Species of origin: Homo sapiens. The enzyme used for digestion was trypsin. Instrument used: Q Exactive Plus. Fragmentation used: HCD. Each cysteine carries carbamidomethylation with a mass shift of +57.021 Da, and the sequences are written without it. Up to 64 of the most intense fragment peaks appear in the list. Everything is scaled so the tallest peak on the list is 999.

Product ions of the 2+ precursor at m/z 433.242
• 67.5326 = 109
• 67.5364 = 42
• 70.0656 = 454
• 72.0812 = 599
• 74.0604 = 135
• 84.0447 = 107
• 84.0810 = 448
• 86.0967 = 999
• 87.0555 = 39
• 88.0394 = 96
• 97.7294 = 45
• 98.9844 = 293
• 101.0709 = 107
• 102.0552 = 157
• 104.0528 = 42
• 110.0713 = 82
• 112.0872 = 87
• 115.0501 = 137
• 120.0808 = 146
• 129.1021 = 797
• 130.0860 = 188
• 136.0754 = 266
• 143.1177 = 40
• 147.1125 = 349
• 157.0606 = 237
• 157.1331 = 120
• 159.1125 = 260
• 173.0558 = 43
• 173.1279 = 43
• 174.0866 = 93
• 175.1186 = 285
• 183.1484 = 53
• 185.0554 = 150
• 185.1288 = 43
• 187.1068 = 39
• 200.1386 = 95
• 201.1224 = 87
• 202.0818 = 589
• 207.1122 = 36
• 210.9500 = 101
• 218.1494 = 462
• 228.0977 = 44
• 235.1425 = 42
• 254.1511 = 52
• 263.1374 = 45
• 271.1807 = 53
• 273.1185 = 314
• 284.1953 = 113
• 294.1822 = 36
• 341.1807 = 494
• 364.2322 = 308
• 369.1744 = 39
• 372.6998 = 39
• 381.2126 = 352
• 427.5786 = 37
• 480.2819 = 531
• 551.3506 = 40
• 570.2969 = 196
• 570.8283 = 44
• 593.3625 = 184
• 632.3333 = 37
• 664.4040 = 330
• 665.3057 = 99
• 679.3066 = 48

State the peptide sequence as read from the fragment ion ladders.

With m/z 433.242 and charge 2+, the precursor has a neutral mass of 864.469 Da.

For the y series, read from the C-terminus and start from water plus a proton (19.018):
y1 147.1125: +128.0947 = K
y2 294.1822: +147.0697 = F
y3 381.2126: +87.0304 = S
y4 480.2819: +99.0693 = V
y5 593.3625: +113.0806 = L/I
Delta (MH+ - last y): 272.11 = an unassigned stretch

Combined: {272.11}LVSFK. These steps give only the mass of each gap. Leu and Ile weigh the same, so both are written L.

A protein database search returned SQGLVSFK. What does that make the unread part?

272.11: SQG, 272.112 by calculation
Whole peptide: calculated 864.471 Da, measured 864.469.

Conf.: strong
Fragment annotation:
mz,ion
72.0812,V immonium
84.0447,Q-NH3 immonium
84.0810,K-NH3 immonium
86.0967,L/I immonium
101.0709,Q immonium
120.0808,F immonium
129.1021,y1-H2O
130.0860,y1-NH3
147.1125,y1
273.1185,b3
294.1822,y2
369.1744,b4-NH3
381.2126,y3
480.2819,y4
593.3625,y5